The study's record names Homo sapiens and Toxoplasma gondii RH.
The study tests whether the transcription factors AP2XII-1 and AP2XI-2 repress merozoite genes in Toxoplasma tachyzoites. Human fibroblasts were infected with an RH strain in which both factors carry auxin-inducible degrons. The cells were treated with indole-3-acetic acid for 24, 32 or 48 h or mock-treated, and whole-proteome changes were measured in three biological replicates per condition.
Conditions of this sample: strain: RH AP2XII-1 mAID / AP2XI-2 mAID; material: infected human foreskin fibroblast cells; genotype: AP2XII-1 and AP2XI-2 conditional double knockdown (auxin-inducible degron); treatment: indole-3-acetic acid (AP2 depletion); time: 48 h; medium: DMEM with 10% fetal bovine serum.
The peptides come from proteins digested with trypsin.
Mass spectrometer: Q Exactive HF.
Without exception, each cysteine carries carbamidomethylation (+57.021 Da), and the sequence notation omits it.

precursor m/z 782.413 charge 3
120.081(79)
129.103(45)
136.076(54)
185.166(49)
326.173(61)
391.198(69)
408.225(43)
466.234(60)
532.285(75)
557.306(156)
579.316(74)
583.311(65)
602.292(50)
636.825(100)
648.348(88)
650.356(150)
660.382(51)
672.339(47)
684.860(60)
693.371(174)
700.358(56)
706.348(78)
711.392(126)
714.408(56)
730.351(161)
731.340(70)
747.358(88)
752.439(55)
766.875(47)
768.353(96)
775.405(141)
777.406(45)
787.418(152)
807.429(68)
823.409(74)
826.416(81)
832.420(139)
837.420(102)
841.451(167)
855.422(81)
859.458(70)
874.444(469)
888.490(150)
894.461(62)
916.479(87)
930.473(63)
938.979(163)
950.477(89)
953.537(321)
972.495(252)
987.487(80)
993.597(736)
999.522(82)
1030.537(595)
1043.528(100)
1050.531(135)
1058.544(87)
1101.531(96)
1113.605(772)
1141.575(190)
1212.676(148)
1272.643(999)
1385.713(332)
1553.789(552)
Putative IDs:
#1 VLQQTLNYINQGVSHALTW[Dioxidation]K: about even
Fragment ions:
129.103: y1-H2O
136.076: Y immonium
185.166: a2
391.198: internal LNY
466.234: y3
579.316: y4
636.825: y11++
650.356: y5
684.860: y12-NH3++
693.371: y12++
787.418: y6
823.409: y14-NH3++
874.444: y7
930.473: y16-NH3++
938.979: y16++
1030.537: y9
1058.544: y18-NH3++
1141.575: y10-NH3
1272.643: y11
1385.713: y12